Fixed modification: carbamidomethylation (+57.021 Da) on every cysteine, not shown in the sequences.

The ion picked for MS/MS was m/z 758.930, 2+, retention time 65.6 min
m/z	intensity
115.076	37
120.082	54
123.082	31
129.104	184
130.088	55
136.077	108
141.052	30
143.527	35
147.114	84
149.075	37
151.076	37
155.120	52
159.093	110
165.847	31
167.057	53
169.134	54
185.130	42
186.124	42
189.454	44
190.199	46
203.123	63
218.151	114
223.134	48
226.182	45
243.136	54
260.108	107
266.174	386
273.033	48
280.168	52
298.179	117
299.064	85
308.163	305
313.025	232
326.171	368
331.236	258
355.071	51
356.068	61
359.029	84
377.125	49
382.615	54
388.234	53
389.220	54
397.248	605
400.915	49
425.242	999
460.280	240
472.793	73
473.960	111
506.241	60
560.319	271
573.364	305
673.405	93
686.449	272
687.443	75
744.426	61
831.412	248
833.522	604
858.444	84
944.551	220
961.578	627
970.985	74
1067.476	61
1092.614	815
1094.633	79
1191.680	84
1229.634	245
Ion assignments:
- y1 +K, 147.114
- y2 +A, 218.151
- y3 +L, 331.236
- y4 +E, 460.280
- y5 +L, 573.364
- y6 +I, 686.449
- y7 +F, 833.522
- y8 +Q, 961.578
- y9 +M, 1092.614
- y10 +V, 1191.680
- b3 +[-17.0265]-QTI, 326.171
- b4 +V, 425.242
- b7 +MQF, 831.412
- y1-H2O, 129.104
- y1-NH3, 130.088
- y8-NH3, 944.551
- b3-H2O, 308.163
- a3, 298.179
- a4, 397.248
- internal LA, 185.130
- internal LE, 243.136
- internal MQ, 260.108
- internal QFI, 389.220
- imm(F), 120.082
Sequences that fit:
- [-17.0265]-QTIVMQFILELAK: 99%
Formula: C71H117N15O19S | Calculated monoisotopic mass: 1515.8371 Da | Explained intensity: 67% | Bonds covered: 10 of 12 | Organism: Homo sapiens | Order not fixed by the main ion series: Q1-I3

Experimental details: Organism: Homo sapiens. Fragmented using HCD.